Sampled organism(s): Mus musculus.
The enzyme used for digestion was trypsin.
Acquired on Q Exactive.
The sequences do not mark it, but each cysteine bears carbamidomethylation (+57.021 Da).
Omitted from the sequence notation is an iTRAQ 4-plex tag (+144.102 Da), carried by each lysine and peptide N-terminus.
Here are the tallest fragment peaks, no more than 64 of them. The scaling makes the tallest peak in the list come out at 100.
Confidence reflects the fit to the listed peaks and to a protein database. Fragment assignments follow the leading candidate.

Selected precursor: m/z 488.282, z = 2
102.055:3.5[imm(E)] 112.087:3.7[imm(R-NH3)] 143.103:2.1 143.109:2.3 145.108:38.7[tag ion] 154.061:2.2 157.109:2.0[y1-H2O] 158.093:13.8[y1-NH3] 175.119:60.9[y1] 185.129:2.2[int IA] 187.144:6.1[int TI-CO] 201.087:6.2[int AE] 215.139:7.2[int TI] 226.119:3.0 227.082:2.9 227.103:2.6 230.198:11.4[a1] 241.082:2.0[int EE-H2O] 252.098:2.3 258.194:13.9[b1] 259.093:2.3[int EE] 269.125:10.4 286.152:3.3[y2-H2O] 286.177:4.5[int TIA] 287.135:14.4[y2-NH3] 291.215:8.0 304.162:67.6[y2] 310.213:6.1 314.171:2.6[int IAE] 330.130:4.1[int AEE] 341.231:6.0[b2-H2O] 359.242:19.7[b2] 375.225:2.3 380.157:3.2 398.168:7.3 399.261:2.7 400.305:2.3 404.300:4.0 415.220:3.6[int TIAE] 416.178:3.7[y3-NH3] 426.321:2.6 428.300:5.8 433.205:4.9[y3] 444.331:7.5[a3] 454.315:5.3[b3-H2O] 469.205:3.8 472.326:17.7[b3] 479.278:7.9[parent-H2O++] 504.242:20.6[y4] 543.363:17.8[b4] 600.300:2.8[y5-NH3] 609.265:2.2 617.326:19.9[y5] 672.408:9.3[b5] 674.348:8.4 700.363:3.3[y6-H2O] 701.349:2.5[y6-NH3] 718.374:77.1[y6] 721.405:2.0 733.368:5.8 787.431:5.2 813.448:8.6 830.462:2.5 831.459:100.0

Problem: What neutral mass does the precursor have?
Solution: First m/z − 1.00728, then × 2: 974.549 Da.

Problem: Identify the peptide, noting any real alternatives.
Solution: LTIAEER (99%)

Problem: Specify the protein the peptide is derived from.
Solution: Small ribosomal subunit protein eS4 (Rps4x, P62702), residues 246 to 252; it is shared, with other genes numbering 1.

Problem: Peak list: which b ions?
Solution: b1, b2, b3, b4 and b5.